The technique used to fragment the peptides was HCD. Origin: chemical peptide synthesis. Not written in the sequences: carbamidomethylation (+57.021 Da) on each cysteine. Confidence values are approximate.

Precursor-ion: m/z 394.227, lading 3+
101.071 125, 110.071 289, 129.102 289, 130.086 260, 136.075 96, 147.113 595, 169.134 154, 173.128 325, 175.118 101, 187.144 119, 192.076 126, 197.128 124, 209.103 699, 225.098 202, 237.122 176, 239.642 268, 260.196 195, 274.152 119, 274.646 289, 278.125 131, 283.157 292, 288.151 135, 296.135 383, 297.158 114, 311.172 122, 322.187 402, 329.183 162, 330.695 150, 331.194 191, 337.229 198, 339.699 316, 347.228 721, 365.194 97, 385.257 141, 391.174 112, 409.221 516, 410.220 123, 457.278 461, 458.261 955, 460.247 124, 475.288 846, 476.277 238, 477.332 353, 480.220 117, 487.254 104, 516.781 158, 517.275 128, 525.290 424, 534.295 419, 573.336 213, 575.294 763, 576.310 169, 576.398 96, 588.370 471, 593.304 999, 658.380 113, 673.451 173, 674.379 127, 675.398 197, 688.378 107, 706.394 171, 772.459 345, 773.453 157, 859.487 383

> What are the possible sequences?
IAHSPSLQSLK
P(correct): 99%

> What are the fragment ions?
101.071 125 Imm-Q, 110.071 289 Imm-H, 129.102 289 y1-H2O+, 130.086 260 y1-NH3+, 136.075 96 n/a, 147.113 595 y1+, 169.134 154 n/a, 173.128 325 n/a, 175.118 101 n/a, 187.144 119 n/a, 192.076 126 n/a, 197.128 124 n/a, 209.103 699 int. AH, 225.098 202 int. HS, 237.122 176 n/a, 239.642 268 n/a, 260.196 195 y2+, 274.152 119 n/a, 274.646 289 n/a, 278.125 131 int. AHS-H2O, 283.157 292 n/a, 288.151 135 b6-H2O++, 296.135 383 int. AHS, 297.158 114 b6++, 311.172 122 int. SLQ-H2O, 322.187 402 b3+, 329.183 162 int. SLQ, 330.695 150 n/a, 331.194 191 n/a, 337.229 198 n/a, 339.699 316 n/a, 347.228 721 y3+, 365.194 97 n/a, 385.257 141 n/a, 391.174 112 n/a, 409.221 516 b4+, 410.220 123 n/a, 457.278 461 y4-H2O+, 458.261 955 y4-NH3+, 460.247 124 n/a, 475.288 846 y4+, 476.277 238 n/a, 477.332 353 n/a, 480.220 117 n/a, 487.254 104 n/a, 516.781 158 n/a, 517.275 128 n/a, 525.290 424 y10-H2O++, 534.295 419 y10++, 573.336 213 n/a, 575.294 763 b6-H2O+, 576.310 169 n/a, 576.398 96 n/a, 588.370 471 y5+, 593.304 999 b6+, 658.380 113 y6-NH3+, 673.451 173 n/a, 674.379 127 n/a, 675.398 197 y6+, 688.378 107 b7-H2O+, 706.394 171 b7+, 772.459 345 y7+, 773.453 157 n/a, 859.487 383 y8+

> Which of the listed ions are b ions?
b3, b4, b6 and b7.

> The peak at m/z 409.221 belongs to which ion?
m/z 409.221: b4+, the first 4 residues (IAHS), charge 1+.